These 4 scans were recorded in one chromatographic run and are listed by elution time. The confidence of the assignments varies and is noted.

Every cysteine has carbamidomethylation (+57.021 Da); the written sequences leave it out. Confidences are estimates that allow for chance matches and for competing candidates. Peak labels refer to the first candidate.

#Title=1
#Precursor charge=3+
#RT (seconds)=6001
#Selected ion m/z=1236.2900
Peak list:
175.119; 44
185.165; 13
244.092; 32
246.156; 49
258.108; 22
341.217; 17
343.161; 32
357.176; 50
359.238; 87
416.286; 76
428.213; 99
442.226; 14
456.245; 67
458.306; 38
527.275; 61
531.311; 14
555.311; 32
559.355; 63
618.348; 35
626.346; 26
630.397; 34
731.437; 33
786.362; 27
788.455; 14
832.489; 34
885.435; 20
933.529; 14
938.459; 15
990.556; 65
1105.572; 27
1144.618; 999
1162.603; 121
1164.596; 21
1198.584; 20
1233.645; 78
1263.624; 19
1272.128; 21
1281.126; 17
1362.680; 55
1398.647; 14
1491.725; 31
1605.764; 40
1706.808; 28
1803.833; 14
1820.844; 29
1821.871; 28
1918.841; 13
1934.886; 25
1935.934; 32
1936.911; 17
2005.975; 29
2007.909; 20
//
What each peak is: 175.119 is y1 +R, 246.156 is y2 +A, 359.238 is y3 +L, 458.306 is y4 +V, 559.355 is y5 +T, 630.397 is y6 +A, 731.437 is y7 +T, 832.489 is y8 +T, 933.529 is y9 +T, 990.556 is y10 +G, 1105.572 is y11 +D, 1162.603 is y12 +G, 1233.645 is y13 +A, 1362.680 is y14 +E, 1491.725 is y15 +E, 1605.764 is y16 +N, 1706.808 is y17 +T, 1820.844 is y18 +N, 1934.886 is y19 +N, 1281.126 is y25^2, 1803.833 is y18-NH3, 1272.128 is y25-H2O^2, 1164.596 is b21-NH3^2, 244.092 is internal NE, 258.108 is internal EAG
Proposed sequence: KDKYKNIGAKLVQ[+0.9840]DVANNTNEEAGDGTTTATVLAR (30%) or KDKYKN[+0.9840]IGAKLVQDVANNTNEEAGDGTTTATVLAR (20%) or KDKYKNIGAKLVQDVAN[+0.9840]NTNEEAGDGTTTATVLAR (20%) or KDKYKNIGAKLVQDVANNTNEEAGDGTTTATVLAR picked at isotope +1 (15%)
Protein: 60 kDa heat shock protein, mitochondrial (HSPD1, P10809)

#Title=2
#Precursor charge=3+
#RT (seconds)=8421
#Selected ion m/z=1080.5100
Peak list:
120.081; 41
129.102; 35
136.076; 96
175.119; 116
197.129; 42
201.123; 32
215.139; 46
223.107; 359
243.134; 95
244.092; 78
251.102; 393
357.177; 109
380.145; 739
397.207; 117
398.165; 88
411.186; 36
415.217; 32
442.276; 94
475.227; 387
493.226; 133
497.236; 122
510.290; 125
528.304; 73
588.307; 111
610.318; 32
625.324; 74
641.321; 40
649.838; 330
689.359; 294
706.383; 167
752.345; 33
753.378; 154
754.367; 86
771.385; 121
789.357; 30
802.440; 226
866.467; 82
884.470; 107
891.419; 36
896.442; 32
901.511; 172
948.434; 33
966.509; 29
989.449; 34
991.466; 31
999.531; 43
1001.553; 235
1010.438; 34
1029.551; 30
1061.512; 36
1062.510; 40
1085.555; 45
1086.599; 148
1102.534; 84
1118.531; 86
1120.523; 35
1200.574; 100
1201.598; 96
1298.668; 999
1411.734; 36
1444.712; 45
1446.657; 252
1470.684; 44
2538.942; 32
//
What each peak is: 175.119 is y1 +R, 475.227 is y4 +GNE, 588.307 is y5 +I, 689.359 is y6 +T, 802.440 is y7 +I, 901.511 is y8 +V, 1029.551 is y9 +Q, 1086.599 is y10 +G, 1201.598 is y11 +D, 1298.668 is y12 +P, 649.838 is y12^2, 1411.734 is y13 +L, 706.383 is y13^2, 884.470 is y8-NH3, 641.321 is y12-NH3^2, 197.129 is internal IT-H2O, 201.123 is internal SL, 215.139 is internal IT, 223.107 is internal SY-CO, 243.134 is internal LE, 244.092 is internal NE, 251.102 is internal SY, 380.145 is internal SYE, 398.165 is internal PDGQ, 493.226 is internal SYEL, 497.236 is internal PDGQV, 610.318 is internal PDGQVI, 136.076 is imm Y
Proposed sequence: [+42.0106]-NEMATAASSSSLEKSYELPDGQVITIGNER (85%)
Calculated monoisotopic mass: 3238.5300 Da
Order taken from the database: N1-E17, G27-E29

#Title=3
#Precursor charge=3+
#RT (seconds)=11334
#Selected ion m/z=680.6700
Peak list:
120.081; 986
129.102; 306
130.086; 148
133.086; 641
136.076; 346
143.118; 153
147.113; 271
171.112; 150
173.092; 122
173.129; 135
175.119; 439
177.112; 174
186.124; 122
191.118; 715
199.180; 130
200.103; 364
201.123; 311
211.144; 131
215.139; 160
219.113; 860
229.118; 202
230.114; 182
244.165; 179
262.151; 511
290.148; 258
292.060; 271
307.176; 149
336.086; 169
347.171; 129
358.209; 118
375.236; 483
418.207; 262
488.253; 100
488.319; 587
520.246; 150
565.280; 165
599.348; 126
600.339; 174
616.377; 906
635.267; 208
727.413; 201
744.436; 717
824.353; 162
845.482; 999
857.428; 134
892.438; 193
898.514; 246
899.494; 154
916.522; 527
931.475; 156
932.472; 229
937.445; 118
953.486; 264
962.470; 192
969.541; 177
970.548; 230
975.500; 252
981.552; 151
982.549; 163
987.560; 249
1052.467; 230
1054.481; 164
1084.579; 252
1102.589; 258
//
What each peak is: 175.119 is y1 +R, 262.151 is y2 +S, 375.236 is y3 +L, 488.319 is y4 +L, 616.377 is y5 +Q, 744.436 is y6 +Q, 845.482 is y7 +T, 916.522 is y8 +A, 987.560 is y9 +A, 1102.589 is y10 +D, 219.113 is b2 +AF, 290.148 is b3 +A, 418.207 is b4 +Q, 565.280 is b5 +F, 824.353 is b8 +GSD, 937.445 is b9 +L, 1052.467 is b10 +D, 358.209 is y3-NH3, 599.348 is y5-NH3, 727.413 is y6-NH3, 898.514 is y8-H2O, 899.494 is y8-NH3, 969.541 is y9-H2O, 1084.579 is y10-H2O, 975.500 is y18-H2O^2, 191.118 is a2, 173.092 is internal AT, 173.129 is internal LS-CO, 200.103 is internal AQ, 201.123 is internal LS, 229.118 is internal DL, 230.114 is internal TQ, 347.171 is internal FAQ, 120.081 is imm F, 970.548 is y9-H2O 13C
Proposed sequence: AFAQFGSDLDAATQQLLSR picked at isotope +1 (90%)
Calculated monoisotopic mass: 2038.0120 Da
Protein: ATP synthase F(1) complex subunit alpha, mitochondrial (ATP5F1A, P25705)
Order taken from the database: A1-F2, G6-D8

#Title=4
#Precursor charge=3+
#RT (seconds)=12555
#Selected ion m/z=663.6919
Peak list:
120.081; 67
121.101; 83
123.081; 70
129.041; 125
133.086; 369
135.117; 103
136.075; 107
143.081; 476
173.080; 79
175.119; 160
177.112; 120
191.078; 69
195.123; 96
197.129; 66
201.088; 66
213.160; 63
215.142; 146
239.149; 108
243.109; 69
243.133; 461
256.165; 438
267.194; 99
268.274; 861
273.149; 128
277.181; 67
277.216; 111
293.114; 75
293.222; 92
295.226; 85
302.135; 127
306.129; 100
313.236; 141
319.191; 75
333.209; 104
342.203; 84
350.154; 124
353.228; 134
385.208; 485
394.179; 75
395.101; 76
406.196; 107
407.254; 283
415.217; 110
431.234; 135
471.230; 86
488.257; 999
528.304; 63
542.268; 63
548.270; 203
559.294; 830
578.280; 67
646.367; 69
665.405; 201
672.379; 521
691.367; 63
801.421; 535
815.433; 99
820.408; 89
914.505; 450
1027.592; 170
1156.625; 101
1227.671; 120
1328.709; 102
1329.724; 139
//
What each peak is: 175.119 is y1 +R, 431.234 is y4 +NAA, 488.257 is y5 +G, 559.294 is y6 +A, 672.379 is y7 +L, 801.421 is y8 +E, 914.505 is y9 +L, 1027.592 is y10 +I, 1156.625 is y11 +E, 1227.671 is y12 +A, 1328.709 is y13 +T, 143.081 is b1 +[+43.0058]-V, 256.165 is b2 +L, 385.208 is b3 +E, 548.270 is b4 +Y, 471.230 is y5-NH3, 542.268 is y6-NH3, 815.433 is b7-H2O, 201.088 is internal AE, 243.109 is internal AGN, 243.133 is internal LE, 293.114 is internal EY, 302.135 is internal TAE, 406.196 is internal LEY, 415.217 is internal LTAE, 136.075 is imm Y, 1329.724 is y13 13C
Proposed sequence: [+43.0058]-VLEYLTAEILELAGNAAR (99%)
Calculated monoisotopic mass: 1988.0579 Da
Order taken from the database: N15-A17

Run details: Taxonomy: Homo sapiens. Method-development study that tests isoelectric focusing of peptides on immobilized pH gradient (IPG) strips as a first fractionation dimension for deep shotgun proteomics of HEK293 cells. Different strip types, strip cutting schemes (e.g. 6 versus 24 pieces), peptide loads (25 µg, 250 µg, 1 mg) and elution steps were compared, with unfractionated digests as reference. Fragmented using HCD.